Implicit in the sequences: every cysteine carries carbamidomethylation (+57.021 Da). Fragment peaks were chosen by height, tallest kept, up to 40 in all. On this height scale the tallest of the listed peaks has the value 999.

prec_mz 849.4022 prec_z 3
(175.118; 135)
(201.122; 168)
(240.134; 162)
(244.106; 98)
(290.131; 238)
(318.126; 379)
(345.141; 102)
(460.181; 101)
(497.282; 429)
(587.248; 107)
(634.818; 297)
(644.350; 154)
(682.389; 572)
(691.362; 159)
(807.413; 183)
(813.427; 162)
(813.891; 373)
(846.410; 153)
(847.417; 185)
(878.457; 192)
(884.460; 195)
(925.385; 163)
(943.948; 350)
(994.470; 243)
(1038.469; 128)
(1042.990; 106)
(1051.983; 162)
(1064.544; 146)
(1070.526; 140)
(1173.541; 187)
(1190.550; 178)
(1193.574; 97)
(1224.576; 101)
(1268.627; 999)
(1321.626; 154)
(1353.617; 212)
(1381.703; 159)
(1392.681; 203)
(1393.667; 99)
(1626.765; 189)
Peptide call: VTGWDTPYPHAQEWAYFPGPAR (99%)
Modifications: none
Molecular formula: C121H160N30O32
Calculated mass: 2545.1815 Da
Share of listed intensity explained: 43%
Backbone bonds with an ion: 12 of 21
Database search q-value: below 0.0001
Protein: 2-oxoisovalerate dehydrogenase subunit beta (bkdA2, Q9I1M1)
Taxon: Pseudomonas aeruginosa
Identified fragments: 175.12 [y1], 497.28 [y5], 644.35 [y6], 807.41 [y7], 878.46 [y8], 1193.57 [y10], 1321.63 [y11], 1626.77 [y14], 813.89 [y14²⁺], 943.95 [y16²⁺], 994.47 [y17²⁺], 1051.98 [y18²⁺], 1173.54 [y20²⁺], 201.12 [b2], 1353.62 [b12], 1042.99 [y18-H2O²⁺], 240.13 [b3-H2O], 244.11 [GW internal], 460.18 [TGWD internal]

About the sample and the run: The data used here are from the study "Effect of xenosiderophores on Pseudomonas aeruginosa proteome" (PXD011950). This sample is of Pseudomonas aeruginosa PAO1 origin. Experimental condition: strain: PAO1; material: cell lysate; medium: iron-starvation medium. Protein digestion was performed with trypsin. For these measurements the instrument was Q Exactive.